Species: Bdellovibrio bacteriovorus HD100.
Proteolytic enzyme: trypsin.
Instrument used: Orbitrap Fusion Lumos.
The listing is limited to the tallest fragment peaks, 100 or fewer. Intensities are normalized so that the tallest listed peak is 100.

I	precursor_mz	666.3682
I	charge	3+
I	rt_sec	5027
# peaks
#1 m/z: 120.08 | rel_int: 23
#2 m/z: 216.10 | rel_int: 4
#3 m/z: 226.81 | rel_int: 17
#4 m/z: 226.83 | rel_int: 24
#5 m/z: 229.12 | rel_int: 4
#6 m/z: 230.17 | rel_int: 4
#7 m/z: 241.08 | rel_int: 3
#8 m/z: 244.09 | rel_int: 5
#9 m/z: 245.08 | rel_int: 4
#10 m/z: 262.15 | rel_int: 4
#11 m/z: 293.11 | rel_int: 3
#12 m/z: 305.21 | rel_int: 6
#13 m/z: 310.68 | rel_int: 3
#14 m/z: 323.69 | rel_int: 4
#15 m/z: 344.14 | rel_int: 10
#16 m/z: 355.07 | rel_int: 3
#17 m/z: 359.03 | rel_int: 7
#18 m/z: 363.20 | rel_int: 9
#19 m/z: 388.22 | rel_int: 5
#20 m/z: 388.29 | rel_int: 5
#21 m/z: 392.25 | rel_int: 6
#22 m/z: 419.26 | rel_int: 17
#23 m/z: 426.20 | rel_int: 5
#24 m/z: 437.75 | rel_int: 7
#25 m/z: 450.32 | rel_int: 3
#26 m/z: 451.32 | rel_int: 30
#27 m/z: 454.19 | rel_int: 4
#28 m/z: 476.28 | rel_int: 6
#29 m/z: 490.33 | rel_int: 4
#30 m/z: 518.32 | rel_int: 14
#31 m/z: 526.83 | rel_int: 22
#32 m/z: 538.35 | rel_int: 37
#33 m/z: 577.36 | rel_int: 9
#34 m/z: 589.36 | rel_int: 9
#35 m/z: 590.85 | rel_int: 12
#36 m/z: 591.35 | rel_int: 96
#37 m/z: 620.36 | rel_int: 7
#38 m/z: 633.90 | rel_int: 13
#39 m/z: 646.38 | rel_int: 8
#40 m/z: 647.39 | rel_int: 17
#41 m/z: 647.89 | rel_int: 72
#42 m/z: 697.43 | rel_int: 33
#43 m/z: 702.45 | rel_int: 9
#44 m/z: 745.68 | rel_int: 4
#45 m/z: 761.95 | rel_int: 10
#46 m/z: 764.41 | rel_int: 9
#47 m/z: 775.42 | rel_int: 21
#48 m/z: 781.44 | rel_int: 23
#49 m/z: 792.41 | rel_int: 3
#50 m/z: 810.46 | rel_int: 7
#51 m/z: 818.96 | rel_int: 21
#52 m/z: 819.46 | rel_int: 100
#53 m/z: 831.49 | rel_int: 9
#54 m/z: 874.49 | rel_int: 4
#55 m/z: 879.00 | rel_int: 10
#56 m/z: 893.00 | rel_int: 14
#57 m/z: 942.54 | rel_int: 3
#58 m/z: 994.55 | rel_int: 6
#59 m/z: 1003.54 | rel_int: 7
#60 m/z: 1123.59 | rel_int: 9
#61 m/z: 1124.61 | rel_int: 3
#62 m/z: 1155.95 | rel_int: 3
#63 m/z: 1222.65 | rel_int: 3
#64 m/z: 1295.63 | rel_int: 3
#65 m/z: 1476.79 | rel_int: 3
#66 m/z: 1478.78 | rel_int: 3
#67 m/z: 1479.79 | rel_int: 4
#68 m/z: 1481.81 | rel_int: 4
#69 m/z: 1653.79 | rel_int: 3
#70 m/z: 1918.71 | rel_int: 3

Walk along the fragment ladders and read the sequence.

The precursor's neutral mass is 1996.083 Da, given m/z 666.3682 and charge 3+.

Stepping through the y ions from the C-terminus, beginning from water plus a proton (19.018):
y2 262.15: +243.13 = possibly R + S
y3 363.20: +101.05 = T
y4 476.28: +113.08 = L/I
y5 589.36: +113.08 = L/I
y6 702.45: +113.09 = L/I
y7 831.49: +129.04 = E
y8 994.55: +163.06 = Y
y9 1123.59: +129.04 = E
y10 1222.65: +99.06 = V
Beyond the last y ion, up to the whole peptide (MH+): 774.44 = a gap (residues unknown)

b series, N-terminal residue first, counted from a proton (1.007):
b1 419.26: +418.25 = N with the terminal +304.21
b2 518.32: +99.06 = V
b3 646.38: +128.06 = Q
b4 775.42: +129.04 = E
b5 874.49: +99.07 = V
b6 1003.54: +129.05 = E
b8 1295.63: +292.09 = possibly E + Y

Combined: (tmtpro)-NVQEVEYELLLT[243.13 Da]. These steps give only the mass of each gap. Mass does not tell L from I, so L stands for either.

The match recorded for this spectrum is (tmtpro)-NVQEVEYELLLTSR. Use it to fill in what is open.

SR accounts for the 243.13 gap (calc. 243.133).
Peptide mass: 1996.080 Da (calculated).

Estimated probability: 99%
Peak annotations: 262.15 [y2+], 363.20 [y3+], 476.28 [y4+], 589.36 [y5+], 702.45 [y6+], 831.49 [y7+], 994.55 [y8+], 1123.59 [y9+], 1222.65 [y10+], 419.26 [b1+], 518.32 [b2+], 646.38 [b3+], 775.42 [b4+], 874.49 [b5+], 1003.54 [b6+], 1295.63 [b8+], 490.33 [a2+], 305.21 [tag ion]